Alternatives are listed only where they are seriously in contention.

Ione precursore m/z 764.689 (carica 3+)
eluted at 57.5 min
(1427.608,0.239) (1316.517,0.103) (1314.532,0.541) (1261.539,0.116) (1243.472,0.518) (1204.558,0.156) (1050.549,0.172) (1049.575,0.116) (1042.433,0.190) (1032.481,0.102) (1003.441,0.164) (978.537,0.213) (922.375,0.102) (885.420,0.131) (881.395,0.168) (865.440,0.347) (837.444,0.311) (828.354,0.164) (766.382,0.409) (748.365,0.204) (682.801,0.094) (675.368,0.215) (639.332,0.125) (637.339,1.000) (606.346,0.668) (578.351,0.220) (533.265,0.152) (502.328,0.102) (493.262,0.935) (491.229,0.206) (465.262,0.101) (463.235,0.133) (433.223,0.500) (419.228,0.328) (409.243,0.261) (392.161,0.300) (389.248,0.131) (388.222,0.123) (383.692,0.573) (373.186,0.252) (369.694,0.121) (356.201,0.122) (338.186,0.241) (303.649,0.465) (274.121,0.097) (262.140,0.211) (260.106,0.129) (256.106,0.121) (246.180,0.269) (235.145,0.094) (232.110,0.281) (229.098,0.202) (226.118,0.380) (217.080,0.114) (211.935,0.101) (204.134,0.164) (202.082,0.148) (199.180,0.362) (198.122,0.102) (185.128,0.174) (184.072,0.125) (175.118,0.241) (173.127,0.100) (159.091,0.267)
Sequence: RQAHLC[+57.0215]VLASN[+0.9840]C[+57.0215]DEPMYVK
Est. probability: 0.75
Interpreted peaks: y5 (637.339), b4 (493.262), b5 (606.346), b6++ (383.692), y11 (1314.532), y10 (1243.472), b7++ (433.223), b6 (766.382), b7 (865.440), a7 (837.444), internal-PMY (392.161), internal-C[+57.0215]V-CO (232.110), y2 (246.180), y3 (409.243), y12 (1427.608), a5 (578.351), b8 (978.537), internal-PMYV (491.229), b6-H2O (748.365), internal-PM (229.098), internal-LA (185.128), y7 (881.395), b14++ (828.354), internal-C[+57.0215]V (260.106), b3 (356.201), b9 (1049.575), internal-LC[+57.0215] (274.121)

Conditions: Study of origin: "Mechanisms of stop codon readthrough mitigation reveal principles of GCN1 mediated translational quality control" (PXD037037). Organisms in this study: Caenorhabditis elegans and Homo sapiens. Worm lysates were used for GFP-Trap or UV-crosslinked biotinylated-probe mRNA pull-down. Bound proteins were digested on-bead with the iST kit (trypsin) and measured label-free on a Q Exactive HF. Digestion: trypsin. Instrument used: Q Exactive HF. Fragmentation used: HCD.